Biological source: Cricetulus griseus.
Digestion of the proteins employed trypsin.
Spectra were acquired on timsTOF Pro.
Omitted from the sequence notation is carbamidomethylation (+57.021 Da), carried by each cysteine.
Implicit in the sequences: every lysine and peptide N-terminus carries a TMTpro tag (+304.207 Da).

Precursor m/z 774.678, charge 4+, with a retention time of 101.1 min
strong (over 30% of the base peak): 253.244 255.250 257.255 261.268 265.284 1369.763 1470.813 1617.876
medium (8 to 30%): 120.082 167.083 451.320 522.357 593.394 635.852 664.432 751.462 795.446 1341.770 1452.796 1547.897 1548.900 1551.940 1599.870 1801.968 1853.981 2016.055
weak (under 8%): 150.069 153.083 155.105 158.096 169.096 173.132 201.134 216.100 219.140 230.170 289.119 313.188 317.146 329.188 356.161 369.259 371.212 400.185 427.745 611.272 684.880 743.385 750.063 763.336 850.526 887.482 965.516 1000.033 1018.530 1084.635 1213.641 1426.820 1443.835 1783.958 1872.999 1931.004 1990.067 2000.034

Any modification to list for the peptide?
No modifications to list.

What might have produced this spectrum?
* SMKEEGVTFPSAGSQTVSAAAK (99%)

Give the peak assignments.
451.32  y1 +K
522.36  y2 +A
593.39  y3 +A
664.43  y4 +A
751.46  y5 +S
850.53  y6 +V
1084.64  b4
635.85  b6^2+ +EG
1369.76  b7 +V
1470.81  b8 +T
1617.88  b9 +F
1801.97  b11 +PS
1873.00  b12 +A
965.52  b13^2+ +G
1452.80  b8-18
1599.87  b9-18
1783.96  b11-18
2000.03  b14-17
1000.03  b14-18^2+
1341.77  a7
216.10  int(SAG)
317.15  int(SQT)
400.19  int(PSAGS)
120.08  Imm-F

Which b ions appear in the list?
b4, b6, b7, b8, b9, b11, b12 and b13.

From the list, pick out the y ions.
y1, y2, y3, y4, y5 and y6.